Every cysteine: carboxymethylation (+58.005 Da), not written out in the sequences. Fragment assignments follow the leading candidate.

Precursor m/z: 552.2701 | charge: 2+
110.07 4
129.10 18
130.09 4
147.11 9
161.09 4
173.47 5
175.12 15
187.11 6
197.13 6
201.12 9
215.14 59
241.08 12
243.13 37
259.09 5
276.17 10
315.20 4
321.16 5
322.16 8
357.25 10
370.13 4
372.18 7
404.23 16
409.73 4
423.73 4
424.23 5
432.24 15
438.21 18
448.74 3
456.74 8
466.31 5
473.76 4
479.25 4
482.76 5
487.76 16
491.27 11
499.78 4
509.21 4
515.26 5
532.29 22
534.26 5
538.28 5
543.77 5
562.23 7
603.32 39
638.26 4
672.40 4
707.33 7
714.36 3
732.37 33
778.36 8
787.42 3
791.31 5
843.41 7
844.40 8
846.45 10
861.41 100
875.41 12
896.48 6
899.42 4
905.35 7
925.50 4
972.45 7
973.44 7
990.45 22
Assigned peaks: y1 (175.12) | y2 (276.17) | y3 (404.23) | y4 (532.29) | y5 (603.32) | y6 (732.37) | y7 (861.41) | y8 (990.45) | b2 (243.13) | b3 (372.18) | y4-NH3 (515.26) | y6-H2O (714.36) | y7-H2O (843.41) | y8-H2O (972.45) | a2 (215.14) | internal EE-H2O (241.08) | internal EE (259.09)
Call: LEEEAQQTR
Confidence: 99%
Next best: none found
Error: +0.2 ppm
Explained intensity: 56%
Bond coverage: 8 of 8
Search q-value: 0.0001
Protein's organism: Homo sapiens
Stretches of unproven order: none

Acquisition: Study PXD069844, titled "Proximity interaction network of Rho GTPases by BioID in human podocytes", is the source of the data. The sample analysed here came from Homo sapiens. Sample details: material: immortalized podocytes, streptavidin pulldown; treatment: BioID bait Rac1; genotype: nucleotide-free mutant. enzyme=trypsin. The mass spectrometer used for acquisition was Orbitrap Fusion.